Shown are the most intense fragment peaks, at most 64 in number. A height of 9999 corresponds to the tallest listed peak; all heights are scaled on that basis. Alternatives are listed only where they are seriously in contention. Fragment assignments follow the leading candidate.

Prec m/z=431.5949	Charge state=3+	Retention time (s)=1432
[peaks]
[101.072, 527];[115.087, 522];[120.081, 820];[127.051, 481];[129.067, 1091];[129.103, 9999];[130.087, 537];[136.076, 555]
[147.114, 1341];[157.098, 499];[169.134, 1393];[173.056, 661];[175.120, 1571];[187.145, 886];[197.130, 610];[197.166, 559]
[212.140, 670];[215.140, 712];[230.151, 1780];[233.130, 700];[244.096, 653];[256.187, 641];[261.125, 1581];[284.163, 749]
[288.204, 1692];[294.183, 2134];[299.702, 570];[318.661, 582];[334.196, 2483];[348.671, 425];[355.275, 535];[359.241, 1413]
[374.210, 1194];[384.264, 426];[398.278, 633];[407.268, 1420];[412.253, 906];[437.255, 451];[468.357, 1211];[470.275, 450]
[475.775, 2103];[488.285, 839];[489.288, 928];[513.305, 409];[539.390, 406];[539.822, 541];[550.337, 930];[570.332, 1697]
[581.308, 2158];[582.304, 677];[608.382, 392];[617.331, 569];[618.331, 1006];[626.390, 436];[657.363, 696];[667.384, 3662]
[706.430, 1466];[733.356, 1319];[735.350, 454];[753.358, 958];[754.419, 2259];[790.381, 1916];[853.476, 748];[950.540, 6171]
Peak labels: 147.114 y1 +K, 294.183 y2 +F, 407.268 y3 +I, 570.332 y4 +Y, 667.384 y5 +P, 334.196 y5++, 754.419 y6 +S, 950.540 y8 +PV, 475.775 y8++, 539.822 y9++ +K, 215.140 b2 +IT, 626.390 b6, 129.103 y1-H2O, 130.087 y1-NH3, 197.130 b2-H2O, 608.382 b6-H2O, 187.145 a2, 284.163 int PVS, 374.210 int PYI, 657.363 int PVSPYI, 120.081 F immonium, 136.076 Y immonium
Possible peptides:
  ITKPVSPYIFK (0.99)
Mods: none
Elemental formula: C64H101N13O15
Error: +6.8 ppm
Explained intensity: 53%
Cleavages seen: 8 of 10
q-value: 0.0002
From protein: ABC transporter substrate-binding protein (C3Y92_04310, A0A4P6HI77)
Residues the ladder does not order: I1-T2, P4-V5

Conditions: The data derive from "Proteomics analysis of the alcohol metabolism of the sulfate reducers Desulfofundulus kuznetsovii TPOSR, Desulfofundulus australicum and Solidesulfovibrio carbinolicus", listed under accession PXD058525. The sample: material: cells; genotype: wild type; treatment: electron donor: methanol; dose: 20 mM; medium: sulfate basal medium with cobalt and vitamin B12; time: mid-exponential phase. Cleaved with trypsin. Acquisition: HCD on Orbitrap Exploris 480.